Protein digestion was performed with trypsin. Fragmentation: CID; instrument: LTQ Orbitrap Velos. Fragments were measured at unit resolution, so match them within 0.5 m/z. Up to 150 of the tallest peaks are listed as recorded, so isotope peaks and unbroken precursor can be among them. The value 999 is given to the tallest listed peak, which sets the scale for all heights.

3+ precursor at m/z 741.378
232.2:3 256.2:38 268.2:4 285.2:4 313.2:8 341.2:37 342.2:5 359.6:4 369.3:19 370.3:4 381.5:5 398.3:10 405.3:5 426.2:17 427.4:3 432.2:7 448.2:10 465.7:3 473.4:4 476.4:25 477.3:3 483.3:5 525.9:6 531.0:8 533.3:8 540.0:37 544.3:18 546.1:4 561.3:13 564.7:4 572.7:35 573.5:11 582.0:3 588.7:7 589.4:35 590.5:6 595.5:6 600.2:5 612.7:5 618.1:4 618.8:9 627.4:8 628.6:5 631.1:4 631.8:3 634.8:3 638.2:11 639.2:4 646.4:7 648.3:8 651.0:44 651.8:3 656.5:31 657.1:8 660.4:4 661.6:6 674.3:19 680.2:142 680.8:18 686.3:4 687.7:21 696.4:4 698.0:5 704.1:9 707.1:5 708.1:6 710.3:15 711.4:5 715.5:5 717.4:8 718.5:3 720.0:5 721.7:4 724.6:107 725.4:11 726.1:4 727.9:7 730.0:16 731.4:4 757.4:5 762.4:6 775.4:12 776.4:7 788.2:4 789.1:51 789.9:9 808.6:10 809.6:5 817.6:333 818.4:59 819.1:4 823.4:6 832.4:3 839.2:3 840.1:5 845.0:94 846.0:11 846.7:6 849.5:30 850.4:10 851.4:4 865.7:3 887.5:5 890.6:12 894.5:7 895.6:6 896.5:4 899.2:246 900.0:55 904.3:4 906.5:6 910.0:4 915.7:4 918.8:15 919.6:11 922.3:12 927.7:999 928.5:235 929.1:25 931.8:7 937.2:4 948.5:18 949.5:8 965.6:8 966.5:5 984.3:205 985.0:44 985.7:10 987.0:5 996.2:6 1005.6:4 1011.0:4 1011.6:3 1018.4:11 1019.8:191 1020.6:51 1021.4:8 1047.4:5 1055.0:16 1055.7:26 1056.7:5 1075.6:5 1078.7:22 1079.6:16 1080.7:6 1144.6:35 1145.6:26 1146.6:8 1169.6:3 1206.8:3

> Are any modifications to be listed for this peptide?
Negative.

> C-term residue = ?
The residue is arginine (R).

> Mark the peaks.
849.5 y8, 1144.6 y11, 572.7 y11++, 651.0 y12++, 724.6 y13++, 789.1 y14++, 817.6 y15++, 899.2 y16++, 927.7 y17++, 984.3 y18++, 656.5 y18+++, 1019.8 y19++, 680.2 y19+++, 256.2 b3, 589.4 b6, 1078.7 b10, 540.0 b10++, 687.7 b13++, 341.2 a4, 590.5 b6 isotope, 850.4 y8 isotope, 1079.6 b10 isotope, 1145.6 y11 isotope

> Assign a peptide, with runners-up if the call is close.
LAAIGYGEFRPVVSNDTAEGR, probability 0.99

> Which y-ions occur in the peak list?
y8, y11, y12, y13, y14, y15, y16, y17, y18 and y19.

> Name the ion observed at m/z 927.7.
For m/z 927.7, the assignment is y17++: the last 17 residues (GYGEFRPVVSNDTAEGR), charge 2+.

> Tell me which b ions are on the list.
b3, b6, b10 and b13.